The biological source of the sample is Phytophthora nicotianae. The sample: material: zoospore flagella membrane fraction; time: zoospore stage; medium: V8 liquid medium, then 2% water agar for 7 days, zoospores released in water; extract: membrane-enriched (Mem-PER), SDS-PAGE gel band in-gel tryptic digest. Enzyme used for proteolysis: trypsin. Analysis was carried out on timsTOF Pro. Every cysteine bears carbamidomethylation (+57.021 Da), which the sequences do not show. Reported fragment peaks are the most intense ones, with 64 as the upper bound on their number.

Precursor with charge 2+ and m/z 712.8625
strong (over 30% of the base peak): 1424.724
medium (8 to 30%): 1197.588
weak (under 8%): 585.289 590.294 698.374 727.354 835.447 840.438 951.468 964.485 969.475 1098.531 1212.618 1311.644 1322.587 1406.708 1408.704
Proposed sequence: INVEELHETANR [0.99]
Modified residues: none | Explained intensity: 93% | Bond coverage: 8 of 11 | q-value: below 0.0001 | Measured neutral mass: 1423.710 Da | Residues the ladder does not order: T9-R12
Peak assignments: 585.289 = b5; 590.294 = y5; 698.374 = b6; 727.354 = y6; 835.447 = b7; 840.438 = y7; 951.468 = y8-18; 964.485 = b8; 969.475 = y8; 1098.531 = y9; 1197.588 = y10; 1311.644 = y11; 1424.724 = prec